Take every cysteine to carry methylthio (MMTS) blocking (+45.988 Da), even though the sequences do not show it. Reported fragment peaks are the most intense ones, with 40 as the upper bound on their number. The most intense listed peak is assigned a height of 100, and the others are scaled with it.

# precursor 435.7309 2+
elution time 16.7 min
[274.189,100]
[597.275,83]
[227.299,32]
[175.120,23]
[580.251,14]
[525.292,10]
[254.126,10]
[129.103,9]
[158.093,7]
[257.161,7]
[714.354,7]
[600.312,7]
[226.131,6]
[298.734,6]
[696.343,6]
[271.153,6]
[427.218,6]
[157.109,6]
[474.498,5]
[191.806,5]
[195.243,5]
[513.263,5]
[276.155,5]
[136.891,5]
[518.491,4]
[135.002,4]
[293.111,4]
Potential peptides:
1. RNPNDVR (confidence 99%)
Precursor mass error: +0.6 ppm; Bonds covered: 4 of 6; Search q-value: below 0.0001; Measured neutral mass: 869.447 Da
Annotation: y1-H2O = 157.109, y1-NH3 = 158.093, y1 = 175.120, b2-NH3 = 254.126, y2-NH3 = 257.161, b2 = 271.153, y2 = 274.189, prec-NH3²⁺ = 427.218, b5-NH3 = 580.251, b5 = 597.275, y5 = 600.312, b6 = 696.343, y6 = 714.354

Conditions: Derived from Arabidopsis thaliana. Seedlings in ½ MS or nitrogen-free ½ MS overnight, 50 µM biotin 1 h; streptavidin pull-down, on-bead trypsin digestion; nanoLC C18 120 min gradient, Orbitrap Exploris 480 DDA with FAIMS (CV −45/−60/−75 V). The sample: strain: Col-0; material: seedlings, 7-day-old; extract: streptavidin pull-down of biotinylated proteins, on-bead trypsin digest. Digestion of the proteins employed trypsin. Instrument = Orbitrap Exploris 480; fragmentation = HCD.